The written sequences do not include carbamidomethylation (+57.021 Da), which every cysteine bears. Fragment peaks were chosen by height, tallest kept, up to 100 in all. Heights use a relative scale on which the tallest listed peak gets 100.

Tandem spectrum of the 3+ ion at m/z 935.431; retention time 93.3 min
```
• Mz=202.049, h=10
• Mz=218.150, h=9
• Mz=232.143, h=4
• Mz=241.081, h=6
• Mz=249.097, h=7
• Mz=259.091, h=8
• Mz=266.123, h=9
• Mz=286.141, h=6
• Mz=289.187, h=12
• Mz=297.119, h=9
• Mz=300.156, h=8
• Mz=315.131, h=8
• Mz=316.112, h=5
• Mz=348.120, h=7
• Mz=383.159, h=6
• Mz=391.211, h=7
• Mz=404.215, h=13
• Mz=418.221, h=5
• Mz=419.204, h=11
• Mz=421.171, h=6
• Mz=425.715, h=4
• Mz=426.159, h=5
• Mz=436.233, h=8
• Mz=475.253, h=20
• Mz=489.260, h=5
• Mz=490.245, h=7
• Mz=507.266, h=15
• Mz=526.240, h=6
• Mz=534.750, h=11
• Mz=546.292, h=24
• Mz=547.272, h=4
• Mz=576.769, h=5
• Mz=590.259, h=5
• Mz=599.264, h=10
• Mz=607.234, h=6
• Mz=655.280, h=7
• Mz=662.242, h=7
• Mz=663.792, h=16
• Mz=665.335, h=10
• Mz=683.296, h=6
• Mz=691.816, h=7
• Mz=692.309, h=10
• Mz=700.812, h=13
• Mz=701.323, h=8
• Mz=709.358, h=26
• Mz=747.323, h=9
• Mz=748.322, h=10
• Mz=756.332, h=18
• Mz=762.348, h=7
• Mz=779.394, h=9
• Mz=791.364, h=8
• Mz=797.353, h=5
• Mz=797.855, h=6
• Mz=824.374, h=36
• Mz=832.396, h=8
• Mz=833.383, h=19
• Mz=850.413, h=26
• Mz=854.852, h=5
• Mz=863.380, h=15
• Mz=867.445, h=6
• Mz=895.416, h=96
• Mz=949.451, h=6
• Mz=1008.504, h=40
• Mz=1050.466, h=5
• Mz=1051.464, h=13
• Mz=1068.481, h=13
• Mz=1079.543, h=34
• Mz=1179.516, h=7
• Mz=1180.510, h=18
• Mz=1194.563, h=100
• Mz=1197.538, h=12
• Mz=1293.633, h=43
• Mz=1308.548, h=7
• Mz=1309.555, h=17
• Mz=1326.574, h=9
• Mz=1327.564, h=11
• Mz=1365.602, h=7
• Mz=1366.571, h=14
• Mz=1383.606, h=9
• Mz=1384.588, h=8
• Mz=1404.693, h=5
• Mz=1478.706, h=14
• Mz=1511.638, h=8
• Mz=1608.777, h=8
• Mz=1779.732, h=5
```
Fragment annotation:
218.150 → y2
289.187 → y3
404.215 → y4
475.253 → y5
546.292 → y6
709.358 → y7
824.374 → y8
895.416 → y9
1008.504 → y10
1079.543 → y11
1194.563 → y12
1293.633 → y13
1478.706 → y15
266.123 → b2
436.233 → b4
507.266 → b5
665.335 → b7
779.394 → b8
850.413 → b9
425.715 → b9²⁺
1068.481 → b10
534.750 → b10²⁺
1197.538 → b11
599.264 → b11²⁺
1326.574 → b12
663.792 → b12²⁺
1383.606 → b13
692.309 → b13²⁺
1511.638 → b14
756.332 → b14²⁺
863.380 → b16²⁺
249.097 → b2-NH3
418.221 → b4-H2O
419.204 → b4-NH3
489.260 → b5-H2O
490.245 → b5-NH3
547.272 → b6-NH3
762.348 → b8-NH3
832.396 → b9-H2O
833.383 → b9-NH3
1050.466 → b10-H2O
1051.464 → b10-NH3
526.240 → b10-NH3²⁺
1179.516 → b11-H2O
1180.510 → b11-NH3
590.259 → b11-H2O²⁺
1308.548 → b12-H2O
1309.555 → b12-NH3
655.280 → b12-NH3²⁺
1365.602 → b13-H2O
1366.571 → b13-NH3
683.296 → b13-H2O²⁺
747.323 → b14-H2O²⁺
797.353 → b15-NH3²⁺
854.852 → b16-NH3²⁺
1779.732 → b17-NH3
241.081 → EE-H2O internal
259.091 → EE internal
286.141 → VDA internal
297.119 → EGQ-H2O internal
300.156 → DAL internal
315.131 → EGQ internal
348.120 → W(diox)E internal
421.171 → ADYA internal
797.855 → b15-NH3²⁺ M+1
Ranking: {"QHGLAGTNAW(diox)EEGQVDALADYAADAAK": "90%"}
Mods: dioxidation on W10
Chemical formula: C119H178N34O45
Matched intensity: 87%
Backbone bonds with an ion: 22 of 26
Species: Ramazzottius varieornatus
Order not shown by the fragments: Q1-H2, G3-L4, G6-T7, A26-K27

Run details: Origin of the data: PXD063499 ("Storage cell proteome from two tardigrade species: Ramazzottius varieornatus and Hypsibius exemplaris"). Species in the dataset: Ramazzottius varieornatus and Hypsibius exemplaris. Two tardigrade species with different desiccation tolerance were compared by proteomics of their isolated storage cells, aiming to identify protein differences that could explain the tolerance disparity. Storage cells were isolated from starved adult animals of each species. The sample: material: storage cells; treatment: starved 48 h. The protein sample was treated with trypsin for digestion. Instrument: Orbitrap Exploris 480 (fragmentation by HCD).